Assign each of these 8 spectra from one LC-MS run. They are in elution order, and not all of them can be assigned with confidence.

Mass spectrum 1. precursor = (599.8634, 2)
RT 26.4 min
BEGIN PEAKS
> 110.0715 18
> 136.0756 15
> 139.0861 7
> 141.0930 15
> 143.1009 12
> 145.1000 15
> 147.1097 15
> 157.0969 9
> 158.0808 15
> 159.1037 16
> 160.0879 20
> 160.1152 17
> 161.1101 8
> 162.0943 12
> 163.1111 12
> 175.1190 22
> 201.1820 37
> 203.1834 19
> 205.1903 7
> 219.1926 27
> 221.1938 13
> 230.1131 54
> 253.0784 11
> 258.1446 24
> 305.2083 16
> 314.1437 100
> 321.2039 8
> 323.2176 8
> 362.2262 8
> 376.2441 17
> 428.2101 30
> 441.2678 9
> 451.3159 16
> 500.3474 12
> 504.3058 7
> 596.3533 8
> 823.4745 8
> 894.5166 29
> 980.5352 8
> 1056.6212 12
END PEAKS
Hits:
1. (itraq8)-AQVGPIGPR | 60%
Fragment annotation:
- y(1), 175.1190
- b(1), 376.2441
- b(2), 504.3058
- y(6), 596.3533
- y(8), 823.4745

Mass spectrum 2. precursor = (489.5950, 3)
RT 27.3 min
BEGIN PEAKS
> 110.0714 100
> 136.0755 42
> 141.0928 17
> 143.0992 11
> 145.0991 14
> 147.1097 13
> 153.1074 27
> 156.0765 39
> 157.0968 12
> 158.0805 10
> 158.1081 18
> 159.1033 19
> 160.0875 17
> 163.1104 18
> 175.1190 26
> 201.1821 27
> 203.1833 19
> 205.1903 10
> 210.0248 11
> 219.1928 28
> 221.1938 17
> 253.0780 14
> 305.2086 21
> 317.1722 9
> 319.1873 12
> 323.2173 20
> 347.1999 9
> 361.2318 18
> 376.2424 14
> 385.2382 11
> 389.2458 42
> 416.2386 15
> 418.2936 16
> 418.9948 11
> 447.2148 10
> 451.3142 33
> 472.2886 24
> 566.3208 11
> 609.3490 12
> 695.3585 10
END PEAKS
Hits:
1. (itraq8)-FNEYHTVPR | 65%
Fragment annotation:
- imm H, 110.0714
- imm Y, 136.0755
- y(1), 175.1190
- y(4), 472.2886
- b(2), 566.3208
- y(5), 609.3490
- b(3), 695.3585

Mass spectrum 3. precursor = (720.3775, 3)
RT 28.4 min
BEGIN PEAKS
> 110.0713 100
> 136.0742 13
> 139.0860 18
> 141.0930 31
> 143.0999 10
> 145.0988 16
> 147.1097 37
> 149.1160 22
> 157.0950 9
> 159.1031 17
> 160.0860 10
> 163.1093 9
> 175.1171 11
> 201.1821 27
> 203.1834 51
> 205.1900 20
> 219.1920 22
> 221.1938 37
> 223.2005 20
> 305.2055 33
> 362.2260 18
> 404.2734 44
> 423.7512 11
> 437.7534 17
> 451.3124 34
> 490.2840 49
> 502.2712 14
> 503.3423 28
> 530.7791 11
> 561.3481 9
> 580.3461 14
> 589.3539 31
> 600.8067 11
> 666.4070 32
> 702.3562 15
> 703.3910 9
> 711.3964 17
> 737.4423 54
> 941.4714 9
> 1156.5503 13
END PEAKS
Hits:
1. (itraq8)-VVYAHEGGTTEMEK(itraq8) | 99%
Precursor error: -3.8 ppm
Matched intensity: 43%
Backbone bonds with an ion: 11 of 13
Fragment annotation:
- imm H, 110.0713
- imm Y, 136.0742
- b(1), 404.2734
- b(5)^2+, 437.7534
- y(1), 451.3124
- b(6)^2+, 502.2712
- b(2), 503.3423
- b(7)^2+, 530.7791
- y(2), 580.3461
- b(9)-H2O^2+, 600.8067
- b(3), 666.4070
- y(3), 711.3964
- b(4), 737.4423
- y(5), 941.4714
- y(8), 1156.5503

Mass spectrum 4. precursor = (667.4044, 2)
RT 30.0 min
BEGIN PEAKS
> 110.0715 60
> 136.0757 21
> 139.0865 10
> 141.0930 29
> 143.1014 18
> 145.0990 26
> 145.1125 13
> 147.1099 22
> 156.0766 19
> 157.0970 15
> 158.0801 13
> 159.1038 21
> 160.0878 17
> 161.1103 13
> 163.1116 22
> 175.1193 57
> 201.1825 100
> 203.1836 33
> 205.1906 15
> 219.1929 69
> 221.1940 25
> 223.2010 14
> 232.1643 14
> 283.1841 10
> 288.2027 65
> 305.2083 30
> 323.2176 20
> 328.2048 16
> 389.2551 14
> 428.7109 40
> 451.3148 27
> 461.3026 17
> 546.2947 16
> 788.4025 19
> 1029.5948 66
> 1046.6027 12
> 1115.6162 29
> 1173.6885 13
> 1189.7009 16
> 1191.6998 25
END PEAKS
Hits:
1. LK(itraq8)LEEEIR | 95%
Precursor error: +1.7 ppm
Matched intensity: 16%
Backbone bonds with an ion: 4 of 7
Fragment annotation:
- y(1), 175.1193
- y(2), 288.2027
- y(4), 546.2947
- y(6), 788.4025
- b(6), 1046.6027

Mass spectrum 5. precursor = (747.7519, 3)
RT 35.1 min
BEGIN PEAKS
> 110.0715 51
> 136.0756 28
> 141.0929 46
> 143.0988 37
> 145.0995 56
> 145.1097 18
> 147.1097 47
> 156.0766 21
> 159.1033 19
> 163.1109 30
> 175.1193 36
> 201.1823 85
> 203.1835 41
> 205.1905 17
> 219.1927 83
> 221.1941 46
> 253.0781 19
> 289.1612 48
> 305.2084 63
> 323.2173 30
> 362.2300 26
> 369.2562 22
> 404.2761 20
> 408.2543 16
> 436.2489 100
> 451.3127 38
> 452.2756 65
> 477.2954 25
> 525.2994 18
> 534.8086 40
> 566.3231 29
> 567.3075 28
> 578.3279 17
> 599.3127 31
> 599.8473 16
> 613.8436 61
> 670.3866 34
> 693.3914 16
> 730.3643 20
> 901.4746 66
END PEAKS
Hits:
1. (itraq8)-K(itraq8)TDDSALPSVITDGGR with an M+1 precursor | 99%
Matched intensity: 23%
Backbone bonds with an ion: 8 of 15
Fragment annotation:
- y(1), 175.1193
- y(3), 289.1612
- b(1)^2+, 369.2562
- b(3)^2+, 477.2954
- b(4)^2+, 534.8086
- b(5)^2+, 578.3279
- b(6)^2+, 613.8436
- b(7)^2+, 670.3866
- y(9), 901.4746

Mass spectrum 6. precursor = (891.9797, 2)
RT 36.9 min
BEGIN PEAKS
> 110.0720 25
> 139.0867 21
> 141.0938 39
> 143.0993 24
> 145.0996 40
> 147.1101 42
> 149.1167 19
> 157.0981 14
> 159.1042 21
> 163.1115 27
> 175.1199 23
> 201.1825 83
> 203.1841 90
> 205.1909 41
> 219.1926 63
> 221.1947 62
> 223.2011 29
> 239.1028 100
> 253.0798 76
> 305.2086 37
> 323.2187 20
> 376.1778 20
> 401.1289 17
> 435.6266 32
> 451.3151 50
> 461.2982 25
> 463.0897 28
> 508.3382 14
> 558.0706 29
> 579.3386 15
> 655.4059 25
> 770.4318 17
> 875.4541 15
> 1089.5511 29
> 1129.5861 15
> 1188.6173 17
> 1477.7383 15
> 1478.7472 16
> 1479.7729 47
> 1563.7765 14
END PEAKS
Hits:
1. (itraq8)-TTWVDTYC(cam)K(itraq8) with an M+1 precursor | 30%
Fragment annotation:
- y(1), 451.3151
- y(4), 875.4541
- y(6), 1089.5511

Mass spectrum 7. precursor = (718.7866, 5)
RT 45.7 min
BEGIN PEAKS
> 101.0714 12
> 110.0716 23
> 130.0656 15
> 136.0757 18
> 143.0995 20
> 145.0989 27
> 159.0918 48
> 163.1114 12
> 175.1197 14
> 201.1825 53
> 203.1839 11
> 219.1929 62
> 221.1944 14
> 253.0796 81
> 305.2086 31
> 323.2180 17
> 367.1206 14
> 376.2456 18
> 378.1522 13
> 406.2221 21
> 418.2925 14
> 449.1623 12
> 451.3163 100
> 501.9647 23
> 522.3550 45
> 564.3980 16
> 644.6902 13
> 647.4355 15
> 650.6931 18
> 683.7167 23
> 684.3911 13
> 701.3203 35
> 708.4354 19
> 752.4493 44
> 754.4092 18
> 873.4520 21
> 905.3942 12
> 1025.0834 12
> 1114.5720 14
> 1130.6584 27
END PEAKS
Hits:
1. (itraq8)-SGPHGALFK(itraq8)PDSFVFGQSGAGNNWAK(itraq8) with an M+1 precursor | 65%
2. (itraq8)-SGPHGALFK(itraq8)PDSFVFGQSGAGNN(deam)WAK(itraq8) | 10%
3. (itraq8)-SGPHGALFK(itraq8)PDSFVFGQSGAGN(deam)NWAK(itraq8) | 5%
Fragment annotation, taking the likeliest candidate:
- imm Q, 101.0714
- imm H, 110.0716
- imm W, 159.0918
- b(6)^2+, 406.2221
- y(1), 451.3163
- b(9)^3+, 501.9647
- y(2), 522.3550
- b(13)^3+, 650.6931
- b(14)^3+, 683.7167
- y(3), 708.4354
- b(9)^2+, 752.4493
- b(14)^2+, 1025.0834

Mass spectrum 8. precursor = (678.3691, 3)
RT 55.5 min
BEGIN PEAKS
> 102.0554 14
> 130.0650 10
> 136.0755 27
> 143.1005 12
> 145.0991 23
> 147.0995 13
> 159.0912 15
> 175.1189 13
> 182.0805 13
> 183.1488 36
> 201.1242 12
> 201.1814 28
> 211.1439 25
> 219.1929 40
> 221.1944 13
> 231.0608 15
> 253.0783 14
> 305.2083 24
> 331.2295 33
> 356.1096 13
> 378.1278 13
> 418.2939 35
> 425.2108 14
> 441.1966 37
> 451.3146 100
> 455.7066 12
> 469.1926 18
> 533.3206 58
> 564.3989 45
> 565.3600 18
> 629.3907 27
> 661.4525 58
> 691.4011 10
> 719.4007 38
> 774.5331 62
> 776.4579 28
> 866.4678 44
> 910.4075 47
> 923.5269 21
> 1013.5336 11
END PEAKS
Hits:
1. (itraq8)-IDWFFNDEPLK(itraq8) with an M+1 precursor | 75%
2. (itraq8)-IDWFFN(deam)DEPLK(itraq8) | 15%
Fragment annotation, taking the likeliest candidate:
- imm E, 102.0554
- imm W, 159.0912
- PL-CO internal, 183.1488
- PL internal, 211.1439
- whole tag, 305.2083
- y(3)^2+, 331.2295
- b(1), 418.2939
- y(1), 451.3146
- b(2), 533.3206
- y(2), 564.3989
- y(3), 661.4525
- a(3), 691.4011
- b(3), 719.4007
- b(4), 866.4678
- b(5), 1013.5336

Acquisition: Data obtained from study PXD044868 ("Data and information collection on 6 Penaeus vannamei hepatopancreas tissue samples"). The material is from Penaeus vannamei. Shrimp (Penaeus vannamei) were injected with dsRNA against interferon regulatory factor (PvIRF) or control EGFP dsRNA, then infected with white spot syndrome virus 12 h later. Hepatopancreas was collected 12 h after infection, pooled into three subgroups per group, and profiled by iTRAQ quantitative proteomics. Recorded for this sample: material: hepatopancreas; treatment: white spot syndrome virus infection; time: 12 h post infection. Enzyme: trypsin. The instrument was Q Exactive HF.